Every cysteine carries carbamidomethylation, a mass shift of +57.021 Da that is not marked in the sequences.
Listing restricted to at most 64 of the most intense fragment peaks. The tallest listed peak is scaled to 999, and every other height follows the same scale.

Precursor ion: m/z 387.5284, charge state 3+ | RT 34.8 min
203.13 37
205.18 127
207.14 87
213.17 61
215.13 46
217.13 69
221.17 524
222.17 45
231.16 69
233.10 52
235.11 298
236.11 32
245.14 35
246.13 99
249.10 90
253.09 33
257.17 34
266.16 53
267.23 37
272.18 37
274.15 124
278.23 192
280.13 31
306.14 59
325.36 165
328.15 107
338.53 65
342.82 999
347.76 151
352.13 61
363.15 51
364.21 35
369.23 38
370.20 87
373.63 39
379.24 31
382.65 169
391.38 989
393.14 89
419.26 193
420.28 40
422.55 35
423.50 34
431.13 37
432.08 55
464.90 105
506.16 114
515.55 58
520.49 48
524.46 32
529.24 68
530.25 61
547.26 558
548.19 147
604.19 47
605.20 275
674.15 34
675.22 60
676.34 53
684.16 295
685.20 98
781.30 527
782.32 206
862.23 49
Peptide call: MTFPHQLMR, probability 99%
Chemical formula: C51H81N15O12S2; Backbone bonds with an ion: 6 of 8; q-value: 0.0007; From protein: Ribosomal RNA large subunit methyltransferase H (rlmH, Q45601); Protein positions: 130-138; Observed mass: 1159.563 Da; Residues the ladder does not order: M1-T2, M8-R9
Labelled peaks: 205.18 a2+ | 233.10 b2+ | 274.15 y4++ | 306.14 y2+ | 342.82 y5++ | 352.13 a3+ | 391.38 y6++ | 419.26 y3+ | 420.28 y3+ iso1 | 464.90 y7++ | 506.16 y8-H2O++ | 547.26 y4+ | 548.19 y4+ iso1 | 684.16 y5+ | 685.20 y5+ iso1 | 781.30 y6+ | 782.32 y6+ iso1

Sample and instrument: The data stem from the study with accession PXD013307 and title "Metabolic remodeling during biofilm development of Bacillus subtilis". Species sampled: Bacillus subtilis subsp. subtilis NCIB 3610 = ATCC 6051 = DSM 10. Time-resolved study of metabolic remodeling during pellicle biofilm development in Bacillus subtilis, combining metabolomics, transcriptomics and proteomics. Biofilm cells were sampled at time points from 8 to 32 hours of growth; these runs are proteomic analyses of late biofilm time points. Sample details: strain: NCIB 3610; material: pellicle biofilm cells; time: 32 h. The protein sample was treated with trypsin for digestion. Note that fragmentation was by HCD. MS2 resolution: low (0.5 m/z tolerance).